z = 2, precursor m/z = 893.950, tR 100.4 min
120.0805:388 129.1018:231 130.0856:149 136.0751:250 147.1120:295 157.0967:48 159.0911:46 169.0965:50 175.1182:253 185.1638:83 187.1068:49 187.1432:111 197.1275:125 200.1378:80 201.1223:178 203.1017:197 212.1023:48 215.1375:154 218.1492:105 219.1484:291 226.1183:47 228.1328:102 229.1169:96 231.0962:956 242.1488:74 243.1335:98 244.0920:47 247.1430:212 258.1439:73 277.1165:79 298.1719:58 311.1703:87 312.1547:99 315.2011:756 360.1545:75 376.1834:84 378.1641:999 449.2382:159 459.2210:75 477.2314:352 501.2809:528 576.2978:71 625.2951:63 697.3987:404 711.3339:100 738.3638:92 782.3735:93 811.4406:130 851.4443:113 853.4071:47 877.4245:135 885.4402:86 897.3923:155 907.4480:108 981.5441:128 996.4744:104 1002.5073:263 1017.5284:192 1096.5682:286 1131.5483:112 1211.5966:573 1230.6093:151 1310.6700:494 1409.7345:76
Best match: TEFVVDN[+0.9840]GLNPVWPAK
Assignment confidence: 0.99
Modified residues: deamidation on N7 | Molecular formula: C83H123N19O25 | Share of listed intensity explained: 74% | Protein match: 1-phosphatidylinositol 4,5-bisphosphate phosphodiesterase gamma-1 (PLCG1, P19174) | Residues: 1128-1143 | Precursor neutral mass: 1785.885 Da | Order taken from the database: T1-E2, G8-L9, P11-V12
Fragment annotation:
120.0805 388 immonium F
129.1018 231 y1-H2O
130.0856 149 y1-NH3
136.0751 250 unassigned
147.1120 295 y1
157.0967 48 unassigned
159.0911 46 immonium W
169.0965 50 int PA
175.1182 253 unassigned
185.1638 83 unassigned
187.1068 49 unassigned
187.1432 111 unassigned
197.1275 125 int PV
200.1378 80 y2-H2O
201.1223 178 y2-NH3
203.1017 197 a2
212.1023 48 int NP
215.1375 154 unassigned
218.1492 105 y2
219.1484 291 int FV-CO
226.1183 47 unassigned
228.1328 102 int LN
229.1169 96 unassigned
231.0962 956 b2
242.1488 74 unassigned
243.1335 98 unassigned
244.0920 47 unassigned
247.1430 212 int FV
258.1439 73 unassigned
277.1165 79 int EF
298.1719 58 y3-NH3
311.1703 87 int NPV
312.1547 99 unassigned
315.2011 756 y3
360.1545 75 b3-H2O
376.1834 84 int EFV
378.1641 999 b3
449.2382 159 a4
459.2210 75 b4-H2O
477.2314 352 b4
501.2809 528 y4
576.2978 71 b5
625.2951 63 unassigned
697.3987 404 y6
711.3339 100 unassigned
738.3638 92 unassigned
782.3735 93 unassigned
811.4406 130 y7
851.4443 113 unassigned
853.4071 47 unassigned
877.4245 135 unassigned
885.4402 86 p-NH3^2
897.3923 155 unassigned
907.4480 108 unassigned
981.5441 128 y9
996.4744 104 unassigned
1002.5073 263 unassigned
1017.5284 192 unassigned
1096.5682 286 y10
1131.5483 112 unassigned
1211.5966 573 y11
1230.6093 151 unassigned
1310.6700 494 y12
1409.7345 76 y13

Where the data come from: Organism: Homo sapiens. Enzyme: trypsin. Precursor fragmentation: HCD.